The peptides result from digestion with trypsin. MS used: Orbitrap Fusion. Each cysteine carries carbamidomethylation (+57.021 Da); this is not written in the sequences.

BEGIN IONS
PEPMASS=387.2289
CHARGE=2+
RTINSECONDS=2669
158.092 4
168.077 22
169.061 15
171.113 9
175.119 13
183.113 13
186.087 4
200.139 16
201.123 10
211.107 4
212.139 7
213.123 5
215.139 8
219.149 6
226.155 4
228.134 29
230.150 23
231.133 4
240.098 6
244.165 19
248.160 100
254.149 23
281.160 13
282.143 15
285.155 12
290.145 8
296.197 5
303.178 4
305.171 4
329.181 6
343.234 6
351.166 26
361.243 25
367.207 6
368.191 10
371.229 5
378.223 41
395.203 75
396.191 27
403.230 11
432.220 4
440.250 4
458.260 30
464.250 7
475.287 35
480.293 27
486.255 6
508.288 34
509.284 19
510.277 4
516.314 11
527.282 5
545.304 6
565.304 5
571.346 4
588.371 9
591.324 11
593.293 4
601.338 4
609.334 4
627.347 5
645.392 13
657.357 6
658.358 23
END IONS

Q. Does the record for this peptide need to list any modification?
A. No, none to report.

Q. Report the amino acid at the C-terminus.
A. Lysine, written K.

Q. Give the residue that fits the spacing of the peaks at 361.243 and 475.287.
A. Gap of 114.044 observed, consistent with residue mass 114.043 for asparagine (N).

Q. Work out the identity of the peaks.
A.
- 158.092: a2
- 168.077: b2-H2O
- 169.061: b2-NH3
- 171.113: internal GL
- 186.087: b2
- 200.139: internal LN-CO
- 215.139: internal IT
- 228.134: internal LN
- 230.150: y2-H2O
- 231.133: y2-NH3
- 248.160: y2
- 281.160: b3-H2O
- 282.143: b3-NH3
- 285.155: internal GLN
- 329.181: internal NIT
- 343.234: y3-H2O
- 361.243: y3
- 378.223: prec-H2O^2
- 395.203: b4-H2O
- 396.191: b4-NH3
- 458.260: y4-NH3
- 475.287: y4
- 508.288: b5-H2O
- 571.346: y5-NH3
- 588.371: y5
- 609.334: b6-H2O
- 627.347: b6
- 645.392: y6

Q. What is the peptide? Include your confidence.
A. QGLNITK (prob. 0.99)

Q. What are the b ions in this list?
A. b2 and b6.

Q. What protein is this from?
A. Lipoprotein (SPO2973a, V5V0K9, Ruegeria pomeroyi), residues 64 to 70.

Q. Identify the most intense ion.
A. m/z 248.160 = y2; the last 2 residues (TK), charge 1+.

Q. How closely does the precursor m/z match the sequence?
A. The m/z calculates to 387.2294, so the error is -1.4 ppm.